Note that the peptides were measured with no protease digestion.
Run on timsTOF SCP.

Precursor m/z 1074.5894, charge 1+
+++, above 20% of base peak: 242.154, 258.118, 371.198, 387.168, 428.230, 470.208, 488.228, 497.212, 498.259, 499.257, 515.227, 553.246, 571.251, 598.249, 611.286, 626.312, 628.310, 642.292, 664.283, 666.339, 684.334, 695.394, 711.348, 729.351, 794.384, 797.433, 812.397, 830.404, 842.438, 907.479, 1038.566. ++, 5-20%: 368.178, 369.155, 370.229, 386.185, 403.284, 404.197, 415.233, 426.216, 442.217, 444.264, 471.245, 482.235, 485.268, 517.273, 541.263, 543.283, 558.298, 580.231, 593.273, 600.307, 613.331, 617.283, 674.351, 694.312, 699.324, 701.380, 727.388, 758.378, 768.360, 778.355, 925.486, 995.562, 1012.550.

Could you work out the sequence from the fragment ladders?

Precursor record: m/z 1074.5894 | charge 1+ | neutral mass 1073.582 Da.

b ladder (N-terminus first), start = proton (1.007):
b2 242.154: +241.147 = a gap consistent with L/I + Q
b3 428.230: +186.076 = W
b4 499.257: +71.027 = A
b5 628.310: +129.053 = E
b6 729.351: +101.041 = T
b7 830.404: +101.053 = T
The whole peptide (MH+ - H2O) lies 226.17 above the last b ion, matching possibly L/I + L/I

Reading, N- to C-terminus: [241.147]WAETT[226.17] (unresolved stretches are given as masses).

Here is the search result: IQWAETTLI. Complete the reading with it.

IQ weighs 241.143, for the gap of 241.147.
LI weighs 226.168, for the gap of 226.17.
Calculated mass 1073.576 Da; observed 1073.582 Da.

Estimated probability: 99%
Assignments: 242.15 is b2 | 369.16 is int. WAE-H2O | 386.19 is int. QWA | 387.17 is int. WAE | 428.23 is b3 | 482.24 is b4-NH3 | 499.26 is b4 | 515.23 is int. QWAE | 558.30 is y5-H2O | 600.31 is a5 | 611.29 is b5-NH3 | 628.31 is b5 | 711.35 is b6-H2O | 729.35 is b6 | 812.40 is b7-H2O | 830.40 is b7 | 925.49 is b8-H2O